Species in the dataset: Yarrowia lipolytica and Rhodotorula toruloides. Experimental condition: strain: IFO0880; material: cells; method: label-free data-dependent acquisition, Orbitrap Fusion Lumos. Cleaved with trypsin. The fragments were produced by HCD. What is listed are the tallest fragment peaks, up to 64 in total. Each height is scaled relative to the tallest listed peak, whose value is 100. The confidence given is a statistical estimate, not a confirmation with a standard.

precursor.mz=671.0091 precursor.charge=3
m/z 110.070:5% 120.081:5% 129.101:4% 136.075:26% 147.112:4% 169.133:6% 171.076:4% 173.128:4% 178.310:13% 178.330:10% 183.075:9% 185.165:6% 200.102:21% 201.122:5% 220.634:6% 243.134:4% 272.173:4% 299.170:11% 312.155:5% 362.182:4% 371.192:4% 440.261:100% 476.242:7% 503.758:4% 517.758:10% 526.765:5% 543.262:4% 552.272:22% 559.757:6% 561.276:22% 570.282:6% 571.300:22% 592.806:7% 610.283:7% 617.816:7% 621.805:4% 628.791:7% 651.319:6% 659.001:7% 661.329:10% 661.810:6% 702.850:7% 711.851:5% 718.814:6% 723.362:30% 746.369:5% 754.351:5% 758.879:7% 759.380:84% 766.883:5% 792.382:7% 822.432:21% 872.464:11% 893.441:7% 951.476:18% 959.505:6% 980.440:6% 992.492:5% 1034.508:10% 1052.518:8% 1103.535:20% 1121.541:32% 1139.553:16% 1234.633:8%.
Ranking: {"LETHELVETSISTMPAPR": "firm"}
Modifications: none
Elemental formula: C86H143N23O30S
Precursor mass error: -1.8 ppm
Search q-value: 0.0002
Observed mass: 2010.005 Da
Peaks accounted for:
m/z 110.070:5%[Imm-H] 120.081:5%[n/a] 129.101:4%[n/a] 136.075:26%[n/a] 147.112:4%[n/a] 169.133:6%[n/a] 171.076:4%[n/a] 173.128:4%[internal SI-CO] 178.310:13%[n/a] 178.330:10%[n/a] 183.075:9%[n/a] 185.165:6%[n/a] 200.102:21%[n/a] 201.122:5%[internal SI] 220.634:6%[y4++] 243.134:4%[b2] 272.173:4%[y2] 299.170:11%[n/a] 312.155:5%[n/a] 362.182:4%[b6++] 371.192:4%[y7-H2O++] 440.261:100%[y4] 476.242:7%[b8++] 503.758:4%[n/a] 517.758:10%[b9-H2O++] 526.765:5%[b9++] 543.262:4%[n/a] 552.272:22%[n/a] 559.757:6%[n/a] 561.276:22%[b10-H2O++] 570.282:6%[b10++] 571.300:22%[y5] 592.806:7%[n/a] 610.283:7%[b5] 617.816:7%[b11-H2O++] 621.805:4%[n/a] 628.791:7%[n/a] 651.319:6%[n/a] 659.001:7%[n/a] 661.329:10%[b12-H2O++] 661.810:6%[n/a] 702.850:7%[n/a] 711.851:5%[b13-H2O++] 718.814:6%[n/a] 723.362:30%[b6] 746.369:5%[n/a] 754.351:5%[n/a] 758.879:7%[n/a] 759.380:84%[y7] 766.883:5%[n/a] 792.382:7%[n/a] 822.432:21%[b7] 872.464:11%[y8] 893.441:7%[n/a] 951.476:18%[b8] 959.505:6%[y9] 980.440:6%[n/a] 992.492:5%[n/a] 1034.508:10%[b9-H2O] 1052.518:8%[b9] 1103.535:20%[n/a] 1121.541:32%[b10-H2O] 1139.553:16%[b10] 1234.633:8%[b11-H2O].